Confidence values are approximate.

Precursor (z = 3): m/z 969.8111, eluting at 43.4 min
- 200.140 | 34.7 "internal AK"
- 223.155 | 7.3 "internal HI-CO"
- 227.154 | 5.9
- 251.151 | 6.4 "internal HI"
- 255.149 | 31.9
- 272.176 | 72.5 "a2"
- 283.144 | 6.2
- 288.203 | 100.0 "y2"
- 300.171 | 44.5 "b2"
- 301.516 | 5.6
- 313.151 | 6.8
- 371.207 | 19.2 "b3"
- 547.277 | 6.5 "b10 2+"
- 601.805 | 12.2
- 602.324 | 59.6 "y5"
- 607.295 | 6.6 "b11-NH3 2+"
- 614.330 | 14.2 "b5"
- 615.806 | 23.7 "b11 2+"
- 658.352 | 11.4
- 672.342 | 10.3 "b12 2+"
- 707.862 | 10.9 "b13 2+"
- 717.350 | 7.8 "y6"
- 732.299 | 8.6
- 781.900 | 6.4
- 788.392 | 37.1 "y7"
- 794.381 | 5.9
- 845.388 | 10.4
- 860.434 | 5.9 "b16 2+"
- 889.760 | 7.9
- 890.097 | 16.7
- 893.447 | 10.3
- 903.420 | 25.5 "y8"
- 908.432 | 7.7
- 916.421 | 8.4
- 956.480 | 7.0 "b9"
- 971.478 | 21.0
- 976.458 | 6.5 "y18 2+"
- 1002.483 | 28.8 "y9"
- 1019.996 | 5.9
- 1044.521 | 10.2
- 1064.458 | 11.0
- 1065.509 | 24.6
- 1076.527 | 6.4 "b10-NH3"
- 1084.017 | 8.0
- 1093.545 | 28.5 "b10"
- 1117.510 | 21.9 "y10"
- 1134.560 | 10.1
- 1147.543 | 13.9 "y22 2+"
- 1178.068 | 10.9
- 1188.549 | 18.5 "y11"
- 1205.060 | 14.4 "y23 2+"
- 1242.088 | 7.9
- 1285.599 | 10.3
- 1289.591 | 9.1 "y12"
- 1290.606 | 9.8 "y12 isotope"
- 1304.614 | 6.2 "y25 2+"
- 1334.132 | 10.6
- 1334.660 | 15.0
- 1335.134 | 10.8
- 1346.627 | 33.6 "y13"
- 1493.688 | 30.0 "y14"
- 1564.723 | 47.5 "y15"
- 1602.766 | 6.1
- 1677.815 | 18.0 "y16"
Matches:
1. WLAKN[Deamidated]GEGVHHIAFGTADVDADAQDIR - 0.99
Modified residues: deamidation on N5
Formula: C127H191N37O42
Calculated monoisotopic mass: 2906.3947 Da
Share of listed intensity explained: 71%
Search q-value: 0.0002
Source protein: Methylmalonyl-CoA epimerase (mce, A0ABY6IBQ7)
Location: 74-100
Protein's organism: Streptomyces peucetius
Neutral mass: 2906.411 Da

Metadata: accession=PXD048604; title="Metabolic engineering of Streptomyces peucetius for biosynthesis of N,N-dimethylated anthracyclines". Sample origin: Streptomyces peucetius subsp. caesius. Digested with trypsin. Note that the data were acquired on Q Exactive HF with HCD fragmentation.